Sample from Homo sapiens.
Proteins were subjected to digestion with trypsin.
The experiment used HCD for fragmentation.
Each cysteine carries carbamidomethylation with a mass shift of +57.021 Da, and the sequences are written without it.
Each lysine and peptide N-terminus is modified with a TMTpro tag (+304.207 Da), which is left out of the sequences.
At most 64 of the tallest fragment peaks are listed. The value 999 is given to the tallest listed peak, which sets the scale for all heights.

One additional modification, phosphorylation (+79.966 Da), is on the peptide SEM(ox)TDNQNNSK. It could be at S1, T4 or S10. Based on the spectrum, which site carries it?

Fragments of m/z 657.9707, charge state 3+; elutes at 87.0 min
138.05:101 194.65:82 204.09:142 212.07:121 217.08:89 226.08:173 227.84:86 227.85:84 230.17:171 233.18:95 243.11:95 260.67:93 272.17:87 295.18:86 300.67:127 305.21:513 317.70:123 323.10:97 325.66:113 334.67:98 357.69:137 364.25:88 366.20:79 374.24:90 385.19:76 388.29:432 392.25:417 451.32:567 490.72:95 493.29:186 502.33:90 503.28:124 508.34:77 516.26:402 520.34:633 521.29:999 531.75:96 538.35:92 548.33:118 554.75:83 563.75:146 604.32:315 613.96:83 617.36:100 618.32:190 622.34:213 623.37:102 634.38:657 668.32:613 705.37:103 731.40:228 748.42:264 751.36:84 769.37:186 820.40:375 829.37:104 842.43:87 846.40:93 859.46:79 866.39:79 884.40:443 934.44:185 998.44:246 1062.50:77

When tested against y2+ at 618.32, b5+ at 884.40 and b6+ at 998.44, the placement at S10 holds and the placement at T4 does not. b2+ at 521.29, b3+ at 668.32 and b5+ at 884.40 will fit S10 but will not fit S1. S10 carries the modification: SEM(ox)TDNQNNS(ph)K.

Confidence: 99%
Peak assignments:
internal TD 217.08
internal NQ 243.11
y2-H3PO4++ 260.67
whole tag 305.21
y3-H3PO4++ 317.70
a1+ 364.25
b1+ 392.25
y1+ 451.32
a2+ 493.29
b2-H2O+ 503.28
y2-H3PO4+ 520.34
b2+ 521.29
b3-CH4SO+ 604.32
y2+ 618.32
y3-H3PO4+ 634.38
b3+ 668.32
b4-CH4SO+ 705.37
y4-H3PO4+ 748.42
b4-H2O+ 751.36
b4+ 769.37
b5-CH4SO+ 820.40
y4-NH3+ 829.37
y4+ 846.40
b5-H2O+ 866.39
b5+ 884.40
b6-CH4SO+ 934.44
b6+ 998.44
b7-CH4SO+ 1062.50